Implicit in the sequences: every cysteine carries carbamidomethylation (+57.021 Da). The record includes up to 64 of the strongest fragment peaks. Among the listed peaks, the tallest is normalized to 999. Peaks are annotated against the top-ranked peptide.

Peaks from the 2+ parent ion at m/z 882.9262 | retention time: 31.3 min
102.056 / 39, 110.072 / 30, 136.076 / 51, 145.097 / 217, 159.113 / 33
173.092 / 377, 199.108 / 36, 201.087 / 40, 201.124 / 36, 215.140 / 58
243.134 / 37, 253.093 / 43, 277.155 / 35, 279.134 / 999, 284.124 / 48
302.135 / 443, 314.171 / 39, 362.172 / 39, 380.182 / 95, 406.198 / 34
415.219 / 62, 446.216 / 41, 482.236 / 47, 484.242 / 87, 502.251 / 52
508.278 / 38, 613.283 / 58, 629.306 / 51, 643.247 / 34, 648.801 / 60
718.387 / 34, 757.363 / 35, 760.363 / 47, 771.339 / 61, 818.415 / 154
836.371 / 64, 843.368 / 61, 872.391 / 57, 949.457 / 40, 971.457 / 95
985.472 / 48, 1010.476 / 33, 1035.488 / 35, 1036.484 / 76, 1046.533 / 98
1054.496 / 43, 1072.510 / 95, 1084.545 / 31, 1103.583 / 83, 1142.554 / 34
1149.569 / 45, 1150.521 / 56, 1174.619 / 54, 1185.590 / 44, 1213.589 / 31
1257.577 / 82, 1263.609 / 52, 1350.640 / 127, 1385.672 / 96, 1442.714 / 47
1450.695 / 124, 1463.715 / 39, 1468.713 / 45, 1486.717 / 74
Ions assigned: 279.134 [y2], 380.182 [y3], 508.278 [y4], 760.363 [y6], 1035.488 [y8], 1150.521 [y9], 1263.609 [y10], 1350.640 [y11], 1463.715 [y12], 173.092 [b2], 302.135 [b3], 415.219 [b4], 502.251 [b5], 1142.554 [b10], 1257.577 [b11], 1385.672 [b12], 1486.717 [b13], 362.172 [y3-H2O], 284.124 [b3-H2O], 484.242 [b5-H2O], 1468.713 [b13-H2O], 145.097 [a2], 199.108 [internal TP], 201.087 [internal AE], 201.124 [internal LS], 215.140 [internal EL-CO], 243.134 [internal EL], 253.093 [internal HD], 314.171 [internal AEL], 482.236 [internal HDKT], 102.056 [immonium E], 110.072 [immonium H], 136.076 [immonium Y]
Best hit: TAELSLDQFHDKTPY (confidence 0.99)
Formula: C79H117N19O27
Monoisotopic mass: 1763.8366 Da
Precursor mass error: +0.7 ppm
Explained intensity: 67%
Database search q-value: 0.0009
Source protein: Calnexin (Canx, P35564)
Position in protein: 172-186
Precursor neutral mass: 1763.838 Da
Residues whose order the peaks leave open: T1-A2, Q8-F9, P14-Y15

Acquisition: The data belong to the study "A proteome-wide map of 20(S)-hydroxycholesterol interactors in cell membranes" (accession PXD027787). Organism of origin: Mus musculus. Conditions of this sample: strain: NIH3T3; material: cell lysate; extract: biotinylated 20(S)-hydroxycholesterol probe pulldown. Proteolysis was carried out with trypsin. MS/MS fragmentation: HCD.